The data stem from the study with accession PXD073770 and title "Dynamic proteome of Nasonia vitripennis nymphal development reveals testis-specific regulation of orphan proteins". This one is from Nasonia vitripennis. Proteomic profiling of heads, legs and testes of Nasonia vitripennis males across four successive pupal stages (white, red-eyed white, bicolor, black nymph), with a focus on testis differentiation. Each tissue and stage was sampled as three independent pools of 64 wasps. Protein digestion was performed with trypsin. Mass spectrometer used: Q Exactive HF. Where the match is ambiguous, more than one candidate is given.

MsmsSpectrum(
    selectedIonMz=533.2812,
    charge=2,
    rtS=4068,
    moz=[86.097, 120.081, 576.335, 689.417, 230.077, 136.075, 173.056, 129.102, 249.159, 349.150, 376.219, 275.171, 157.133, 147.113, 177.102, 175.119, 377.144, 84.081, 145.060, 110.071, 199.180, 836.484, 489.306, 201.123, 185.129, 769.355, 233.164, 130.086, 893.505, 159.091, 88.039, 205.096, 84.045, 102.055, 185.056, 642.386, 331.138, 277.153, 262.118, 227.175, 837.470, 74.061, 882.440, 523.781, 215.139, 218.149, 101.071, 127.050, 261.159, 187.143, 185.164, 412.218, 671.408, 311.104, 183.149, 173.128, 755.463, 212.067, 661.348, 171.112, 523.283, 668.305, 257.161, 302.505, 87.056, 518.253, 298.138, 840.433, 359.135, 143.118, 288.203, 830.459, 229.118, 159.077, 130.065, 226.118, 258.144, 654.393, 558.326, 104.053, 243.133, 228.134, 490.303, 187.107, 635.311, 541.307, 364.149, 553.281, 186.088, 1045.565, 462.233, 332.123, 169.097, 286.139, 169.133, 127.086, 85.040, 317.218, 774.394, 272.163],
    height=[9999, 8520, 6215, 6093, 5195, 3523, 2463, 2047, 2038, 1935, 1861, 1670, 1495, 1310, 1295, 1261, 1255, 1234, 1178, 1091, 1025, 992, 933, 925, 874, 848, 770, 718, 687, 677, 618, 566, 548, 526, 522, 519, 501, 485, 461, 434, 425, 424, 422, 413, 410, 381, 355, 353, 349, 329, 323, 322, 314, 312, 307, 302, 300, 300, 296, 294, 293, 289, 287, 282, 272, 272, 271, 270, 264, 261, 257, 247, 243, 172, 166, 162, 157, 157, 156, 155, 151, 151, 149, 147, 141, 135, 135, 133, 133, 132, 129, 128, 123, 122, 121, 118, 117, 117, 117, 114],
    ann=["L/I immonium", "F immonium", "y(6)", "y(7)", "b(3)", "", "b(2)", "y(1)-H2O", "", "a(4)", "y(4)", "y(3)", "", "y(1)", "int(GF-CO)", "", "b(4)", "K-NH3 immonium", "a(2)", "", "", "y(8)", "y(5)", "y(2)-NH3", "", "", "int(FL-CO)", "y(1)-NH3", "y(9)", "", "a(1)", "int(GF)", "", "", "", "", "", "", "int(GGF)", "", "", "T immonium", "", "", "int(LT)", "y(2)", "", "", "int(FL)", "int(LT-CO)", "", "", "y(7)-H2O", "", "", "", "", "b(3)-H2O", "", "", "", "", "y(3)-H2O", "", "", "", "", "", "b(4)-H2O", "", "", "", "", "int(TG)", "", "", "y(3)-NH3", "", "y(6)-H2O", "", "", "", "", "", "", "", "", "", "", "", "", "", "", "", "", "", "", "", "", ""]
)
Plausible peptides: {"DGGFLSLTGAK": "confident, 99%"}
Share of listed intensity explained: 70%
Bond coverage: 9 of 10
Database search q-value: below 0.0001
Measured neutral mass: 1064.548 Da
Order not fixed by the main ion series: D1-G2